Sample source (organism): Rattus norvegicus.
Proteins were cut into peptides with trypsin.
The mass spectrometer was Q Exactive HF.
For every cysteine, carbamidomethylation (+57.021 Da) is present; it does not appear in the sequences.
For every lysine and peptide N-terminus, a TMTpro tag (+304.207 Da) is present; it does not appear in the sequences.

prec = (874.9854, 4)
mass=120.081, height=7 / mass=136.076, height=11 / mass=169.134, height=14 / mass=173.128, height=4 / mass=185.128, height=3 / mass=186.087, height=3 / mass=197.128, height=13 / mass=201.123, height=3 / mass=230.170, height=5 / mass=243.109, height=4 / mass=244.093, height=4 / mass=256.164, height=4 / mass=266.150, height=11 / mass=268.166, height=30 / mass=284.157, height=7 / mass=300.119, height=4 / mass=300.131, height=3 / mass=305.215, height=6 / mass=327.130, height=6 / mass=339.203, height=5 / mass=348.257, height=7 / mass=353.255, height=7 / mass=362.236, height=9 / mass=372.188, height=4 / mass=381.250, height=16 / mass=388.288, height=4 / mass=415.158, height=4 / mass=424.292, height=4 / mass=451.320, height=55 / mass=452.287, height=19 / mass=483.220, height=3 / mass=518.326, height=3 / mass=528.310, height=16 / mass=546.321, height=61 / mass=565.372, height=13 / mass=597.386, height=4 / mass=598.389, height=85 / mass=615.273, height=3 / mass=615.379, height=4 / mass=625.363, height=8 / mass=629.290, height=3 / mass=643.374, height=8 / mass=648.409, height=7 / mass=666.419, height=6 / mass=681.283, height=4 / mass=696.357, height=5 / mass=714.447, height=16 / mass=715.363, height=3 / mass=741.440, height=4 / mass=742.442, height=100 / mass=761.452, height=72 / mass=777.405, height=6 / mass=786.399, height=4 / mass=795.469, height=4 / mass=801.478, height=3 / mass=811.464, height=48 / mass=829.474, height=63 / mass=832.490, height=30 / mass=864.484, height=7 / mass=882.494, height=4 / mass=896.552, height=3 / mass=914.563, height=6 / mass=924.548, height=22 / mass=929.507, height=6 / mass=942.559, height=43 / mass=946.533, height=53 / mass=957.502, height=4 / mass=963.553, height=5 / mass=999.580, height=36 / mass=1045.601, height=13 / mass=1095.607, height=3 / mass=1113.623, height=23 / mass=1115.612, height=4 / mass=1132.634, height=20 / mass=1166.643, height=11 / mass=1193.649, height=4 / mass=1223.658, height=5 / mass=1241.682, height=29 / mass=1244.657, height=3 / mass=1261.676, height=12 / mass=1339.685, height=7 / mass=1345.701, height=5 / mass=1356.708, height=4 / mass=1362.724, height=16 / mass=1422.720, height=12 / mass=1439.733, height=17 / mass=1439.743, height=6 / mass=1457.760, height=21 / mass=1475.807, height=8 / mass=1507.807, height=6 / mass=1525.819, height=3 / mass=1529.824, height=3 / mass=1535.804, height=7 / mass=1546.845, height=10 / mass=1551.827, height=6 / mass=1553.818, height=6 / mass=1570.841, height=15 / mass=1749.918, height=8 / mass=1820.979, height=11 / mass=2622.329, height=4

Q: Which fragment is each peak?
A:
- y1 +K, 451.320
- y2 +F, 598.389
- y3 +Y, 761.452
- y4 +A, 832.490
- y5 +N, 946.533
- y6 +V, 1045.601
- y7 +S, 1132.634
- y8 +E, 1261.676
- y9 +T, 1362.724
- y10 +L, 1475.807
- y11 +A, 1546.845
- b1 +G, 362.236
- b3 +PS, 546.321
- b4 +P, 643.374
- b5 +V, 742.442
- b6 +S, 829.474
- b7 +L, 942.559
- b8 +G, 999.580
- b9 +N, 1113.623
- b10 +Q, 1241.682
- b11 +D, 1356.708
- b12 +T, 1457.760
- b13 +L, 1570.841
- y5-NH3, 929.507
- y7-NH3, 1115.612
- y8-NH3, 1244.657
- y9-NH3, 1345.701
- y11-NH3, 1529.824
- b3-H2O, 528.310
- b4-H2O, 625.363
- b6-H2O, 811.464
- b7-H2O, 924.548
- b9-H2O, 1095.607
- b11-NH3, 1339.685
- b12-H2O, 1439.743
- b13-NH3, 1553.818
- b16-NH3, 1820.979
- a3, 518.326
- a4, 615.379
- a5, 714.447
- a6, 801.478
- a7, 914.563
- internal PV-CO, 169.134
- internal SL-CO, 173.128
- internal AI, 185.128
- internal NA, 186.087
- internal PV, 197.128
- internal SL, 201.123
- internal NQ, 243.109
- internal QD, 244.093
- internal AIA, 256.164
- internal PVA, 268.166
- internal GNQ, 300.131
- internal SLGN, 372.188
- internal LPVA, 381.250
- internal GNQD, 415.158
- internal PVAIA, 452.287
- internal PVAIAL, 565.372
- Imm-F, 120.081
- Imm-Y, 136.076
- whole tag, 305.215

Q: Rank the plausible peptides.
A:
  GPSPVSLGNQDTLPVAIALTESVNAYFK 99%

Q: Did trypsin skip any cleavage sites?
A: The peptide contains none.